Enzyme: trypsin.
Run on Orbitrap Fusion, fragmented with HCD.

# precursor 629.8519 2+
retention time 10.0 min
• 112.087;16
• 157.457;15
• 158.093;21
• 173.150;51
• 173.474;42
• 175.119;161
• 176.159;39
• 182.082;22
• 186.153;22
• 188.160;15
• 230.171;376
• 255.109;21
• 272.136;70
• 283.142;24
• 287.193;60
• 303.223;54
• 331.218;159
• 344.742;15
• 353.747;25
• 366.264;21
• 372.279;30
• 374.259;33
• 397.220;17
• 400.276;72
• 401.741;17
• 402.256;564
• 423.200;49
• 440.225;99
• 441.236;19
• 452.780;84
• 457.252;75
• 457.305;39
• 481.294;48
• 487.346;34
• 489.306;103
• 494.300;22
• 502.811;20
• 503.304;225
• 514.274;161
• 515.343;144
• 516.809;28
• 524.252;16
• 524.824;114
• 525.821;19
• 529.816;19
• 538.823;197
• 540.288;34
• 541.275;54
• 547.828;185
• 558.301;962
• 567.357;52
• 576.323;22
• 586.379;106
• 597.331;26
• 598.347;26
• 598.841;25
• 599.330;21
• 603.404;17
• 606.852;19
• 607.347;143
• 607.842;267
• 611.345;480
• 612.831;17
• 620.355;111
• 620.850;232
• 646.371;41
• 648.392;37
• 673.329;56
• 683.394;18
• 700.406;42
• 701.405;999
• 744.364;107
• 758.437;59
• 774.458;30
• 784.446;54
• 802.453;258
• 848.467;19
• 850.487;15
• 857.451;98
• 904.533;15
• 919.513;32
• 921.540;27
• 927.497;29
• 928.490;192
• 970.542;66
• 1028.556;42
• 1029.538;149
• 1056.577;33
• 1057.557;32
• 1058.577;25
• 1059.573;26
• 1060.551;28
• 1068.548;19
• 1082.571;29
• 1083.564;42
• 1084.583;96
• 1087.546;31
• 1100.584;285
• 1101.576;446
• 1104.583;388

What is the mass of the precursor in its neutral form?
The m/z less the proton mass (1.00728), all multiplied by 2, is 1257.689 Da.

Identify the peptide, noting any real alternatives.
(tmt)-TALADTPANR
P(correct): 0.99

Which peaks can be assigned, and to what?
701.405 (b5), 558.301 (y5), 402.256 (b2), 230.171 (cleaved tag), 802.453 (b6), 620.850 (prec-H2O++), 928.490 (y9), 175.119 (y1), 331.218 (b1), 515.343 (b3), 744.364 (y7), 586.379 (b4), 440.225 (y4-NH3), 857.451 (y8), 1084.583 (b9), 457.252 (y4), 272.136 (y2-NH3), 970.542 (b8), 673.329 (y6), 303.223 (a1), 784.446 (b6-H2O), 541.275 (y5-NH3), 540.288 (y5-H2O), 487.346 (a3), 374.259 (a2), 774.458 (a6), 283.142 (PAN internal), 158.093 (y1-NH3), 683.394 (b5-H2O), 112.087 (imm R-NH3)

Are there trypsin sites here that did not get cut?
No.

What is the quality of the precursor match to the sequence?
Theoretical m/z 629.8513; mass error +1.0 ppm.

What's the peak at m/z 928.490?
Identity of m/z 928.490: y9 - the last 9 residues (ALADTPANR), charge 1+.

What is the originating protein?
Uncharacterized protein (CHLRE_09g417200v5, A8J538), residues 32 to 41.